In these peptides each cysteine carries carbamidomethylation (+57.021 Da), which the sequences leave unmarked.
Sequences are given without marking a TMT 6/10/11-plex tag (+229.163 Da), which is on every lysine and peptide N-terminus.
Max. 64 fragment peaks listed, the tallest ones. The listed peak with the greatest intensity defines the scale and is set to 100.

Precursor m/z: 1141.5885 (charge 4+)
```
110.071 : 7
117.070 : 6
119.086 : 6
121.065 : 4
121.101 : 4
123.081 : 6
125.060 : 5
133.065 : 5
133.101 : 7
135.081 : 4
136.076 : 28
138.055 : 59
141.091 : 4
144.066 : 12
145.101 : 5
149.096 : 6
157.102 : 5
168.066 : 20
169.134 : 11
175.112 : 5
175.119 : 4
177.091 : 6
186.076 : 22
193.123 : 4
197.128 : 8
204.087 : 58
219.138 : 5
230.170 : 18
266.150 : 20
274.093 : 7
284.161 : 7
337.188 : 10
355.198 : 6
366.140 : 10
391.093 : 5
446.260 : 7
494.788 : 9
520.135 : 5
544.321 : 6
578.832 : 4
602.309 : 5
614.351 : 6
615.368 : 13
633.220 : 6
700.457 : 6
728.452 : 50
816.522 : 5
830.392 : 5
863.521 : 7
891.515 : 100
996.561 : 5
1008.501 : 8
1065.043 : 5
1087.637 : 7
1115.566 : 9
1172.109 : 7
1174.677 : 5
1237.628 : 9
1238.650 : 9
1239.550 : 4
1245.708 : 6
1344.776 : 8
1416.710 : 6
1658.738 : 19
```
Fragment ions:
y1 175.119
y5 602.309
y8 830.392
y16 1658.738
y17++ 1008.501
y18++ 1065.043
y19++ 1115.566
y20++ 1172.109
y21++ 1237.628
b5 615.368
b6 728.452
b7 891.515
b9 1087.637
b10 1174.677
b11 1245.708
b12 1344.776
a6 700.457
a7 863.521
int PVS-H2O 266.150
int PVS 284.161
int PVSA 355.198
int CDD 391.093
int CDDE 520.135
imm(H) 110.071
imm(Y) 136.076
whole tag 230.170
Candidate: ALSGGLYPVSAVLCDDEIMLTIKPGEHGSTYGGNPLGCR (good)
Formula: C193[13C]8H322N50[15N]2O62S3; Error: +5.2 ppm; Matched intensity: 50%; Bond coverage: 16 of 38; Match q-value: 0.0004; Protein's organism: Mus musculus; Observed mass: 4562.325 Da

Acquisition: Sample from Mus musculus. The sample: strain: C57BL/6N; material: small intestine; extract: glycopeptide enriched (ZIC-HILIC); sex: 5 male and 5 female mice plus pooled reference in one TMT set. Cleavage enzyme: trypsin. Acquired on Orbitrap Exploris 240 with HCD.